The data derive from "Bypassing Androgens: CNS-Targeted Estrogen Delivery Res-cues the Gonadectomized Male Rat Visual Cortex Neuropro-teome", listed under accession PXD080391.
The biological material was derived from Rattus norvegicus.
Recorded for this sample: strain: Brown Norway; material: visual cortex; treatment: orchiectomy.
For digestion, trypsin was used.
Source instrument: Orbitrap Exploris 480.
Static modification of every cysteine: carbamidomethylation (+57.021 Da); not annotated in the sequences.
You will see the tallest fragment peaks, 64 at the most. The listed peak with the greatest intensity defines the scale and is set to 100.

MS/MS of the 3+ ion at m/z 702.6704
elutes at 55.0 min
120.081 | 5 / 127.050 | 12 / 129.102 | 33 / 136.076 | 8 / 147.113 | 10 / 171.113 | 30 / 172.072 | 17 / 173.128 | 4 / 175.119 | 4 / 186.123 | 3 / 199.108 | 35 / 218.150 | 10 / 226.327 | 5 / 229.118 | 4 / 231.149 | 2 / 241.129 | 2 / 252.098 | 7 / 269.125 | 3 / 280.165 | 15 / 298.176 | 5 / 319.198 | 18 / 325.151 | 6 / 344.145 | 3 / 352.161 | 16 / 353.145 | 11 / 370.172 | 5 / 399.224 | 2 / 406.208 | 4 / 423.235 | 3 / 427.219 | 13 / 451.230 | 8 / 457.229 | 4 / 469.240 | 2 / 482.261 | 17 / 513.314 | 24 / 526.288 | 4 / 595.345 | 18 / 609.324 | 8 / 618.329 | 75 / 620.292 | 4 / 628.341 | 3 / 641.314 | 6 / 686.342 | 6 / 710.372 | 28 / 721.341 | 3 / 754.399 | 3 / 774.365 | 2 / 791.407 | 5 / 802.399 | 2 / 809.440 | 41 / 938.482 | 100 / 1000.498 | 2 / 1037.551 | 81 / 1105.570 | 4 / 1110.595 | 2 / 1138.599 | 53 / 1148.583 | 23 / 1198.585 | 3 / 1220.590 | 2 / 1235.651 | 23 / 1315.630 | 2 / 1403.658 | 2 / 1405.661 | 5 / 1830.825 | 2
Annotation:
m/z 513.314: y5+
m/z 136.076: immonium Y
m/z 120.081: immonium F
m/z 791.407: y7+
m/z 1105.570: y10+
m/z 175.119: y1+
m/z 406.208: b3-NH3+
m/z 628.341: y6+
m/z 423.235: b3+
m/z 1220.590: y11+
m/z 1830.825: y16+
Peptide matches:
* KFFDANYDGKEYDPVAAR	high
Mods: none
Chemical formula: C96H136N24O30
Calculated monoisotopic mass: 2104.9854 Da
Share of listed intensity explained: 8%
Bond coverage: 8 of 17
From protein: Microtubule-associated protein RP/EB family member 1 (Mapre1, Q66HR2)
Species: Rattus norvegicus
Precursor neutral mass: 2104.989 Da